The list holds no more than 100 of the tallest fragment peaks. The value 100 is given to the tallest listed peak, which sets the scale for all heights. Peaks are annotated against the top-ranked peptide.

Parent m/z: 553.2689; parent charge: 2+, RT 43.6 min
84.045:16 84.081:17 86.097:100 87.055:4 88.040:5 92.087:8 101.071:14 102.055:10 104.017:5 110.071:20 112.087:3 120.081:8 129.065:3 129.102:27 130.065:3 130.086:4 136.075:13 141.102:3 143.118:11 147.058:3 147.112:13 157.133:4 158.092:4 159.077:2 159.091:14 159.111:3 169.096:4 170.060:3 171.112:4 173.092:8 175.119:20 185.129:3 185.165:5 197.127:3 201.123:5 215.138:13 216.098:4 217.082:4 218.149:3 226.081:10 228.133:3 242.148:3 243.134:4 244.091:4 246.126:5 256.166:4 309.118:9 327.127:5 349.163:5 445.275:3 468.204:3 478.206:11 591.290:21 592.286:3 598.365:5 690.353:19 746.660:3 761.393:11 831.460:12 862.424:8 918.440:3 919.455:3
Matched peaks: 86.097 [immonium L/I]; 591.290 [y4]; 175.119 [y1]; 690.353 [y5]; 84.045 [immonium E-H2O]; 215.138 [LE-CO internal]; 761.393 [y6]; 143.118 [AV-CO internal]; 478.206 [y3]; 102.055 [a1]; 226.081 [b2-H2O]; 173.092 [TA internal]; 349.163 [y2]; 327.127 [b3-H2O]; 243.134 [LE internal]; 158.092 [y1-NH3]; 216.098 [a2]; 87.055 [immonium N]; 244.091 [b2]; 171.112 [AV internal]; 112.087 [immonium R-NH3]
Sequences that fit:
#1 ENTAVLEC[Propionamide]R - 0.90
Molecular formula: C44H76N14O17S | Bonds covered: 7 of 8 | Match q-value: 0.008 | Neutral mass: 1104.523 Da | Order not fixed by the main ion series: E1-N2

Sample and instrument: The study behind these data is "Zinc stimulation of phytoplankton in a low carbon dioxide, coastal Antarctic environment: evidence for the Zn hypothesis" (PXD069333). Sample details: organism: marine phytoplankton community (marine metagenome); material: seawater particulate biomass on GFF filter; setting: coastal Antarctic surface ocean, shipboard incubation; treatment: iron + zinc. For digestion, trypsin was used. Analysis was carried out on Orbitrap Fusion.